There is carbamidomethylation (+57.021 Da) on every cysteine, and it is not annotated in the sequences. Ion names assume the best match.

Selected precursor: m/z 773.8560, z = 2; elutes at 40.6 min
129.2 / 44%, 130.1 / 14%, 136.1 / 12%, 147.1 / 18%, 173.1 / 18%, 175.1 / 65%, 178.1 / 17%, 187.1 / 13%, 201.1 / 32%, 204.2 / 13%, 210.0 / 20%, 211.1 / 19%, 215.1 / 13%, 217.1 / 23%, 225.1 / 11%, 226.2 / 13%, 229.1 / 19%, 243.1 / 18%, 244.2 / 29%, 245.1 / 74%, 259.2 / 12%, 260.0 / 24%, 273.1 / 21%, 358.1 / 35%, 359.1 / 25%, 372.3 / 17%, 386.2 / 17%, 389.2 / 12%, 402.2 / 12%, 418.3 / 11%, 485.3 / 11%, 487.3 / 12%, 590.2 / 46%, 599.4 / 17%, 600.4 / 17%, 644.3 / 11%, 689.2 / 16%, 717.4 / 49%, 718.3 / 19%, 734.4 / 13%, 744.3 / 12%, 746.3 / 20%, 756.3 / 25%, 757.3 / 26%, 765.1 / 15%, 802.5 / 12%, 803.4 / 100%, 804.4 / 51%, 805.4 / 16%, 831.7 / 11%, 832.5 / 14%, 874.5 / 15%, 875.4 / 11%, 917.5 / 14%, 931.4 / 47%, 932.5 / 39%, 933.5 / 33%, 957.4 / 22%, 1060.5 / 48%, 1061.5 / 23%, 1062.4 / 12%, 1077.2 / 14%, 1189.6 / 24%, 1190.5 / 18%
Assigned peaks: 175.1 is y1 +R, 803.4 is y7, 874.5 is y8 +A, 931.4 is y9 +G, 1060.5 is y10 +E, 1189.6 is y11 +E, 245.1 is b2 +DE, 358.1 is b3 +L, 487.3 is b4 +E, 744.3 is b7 +EGA, 217.1 is a2, 402.2 is y3-NH3 or y7²⁺, 765.1 is prec-H2O²⁺, 804.4 is y7 13C, 1061.5 is y10 13C, 1190.5 is y11 13C
Possible peptides:
1. DELEEGAPSQ(deam)AMLR | 85%
Monoisotopic mass: 1545.6981 Da; Precursor error: -0.4 ppm; Explained intensity: 38%; Bonds covered: 7 of 13; Order taken from the database: D1-E2, P8-L13

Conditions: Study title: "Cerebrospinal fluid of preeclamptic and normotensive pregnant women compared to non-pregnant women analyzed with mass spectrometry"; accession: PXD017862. Organism of origin: Homo sapiens. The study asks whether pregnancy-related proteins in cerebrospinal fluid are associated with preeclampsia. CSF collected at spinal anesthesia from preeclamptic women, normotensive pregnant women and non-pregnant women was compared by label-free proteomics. The sample: material: cerebrospinal fluid. Proteins were subjected to digestion with trypsin. Fragmentation: HCD; instrument: Orbitrap Fusion Lumos. Fragments were measured at unit resolution, so match them within 0.5 m/z.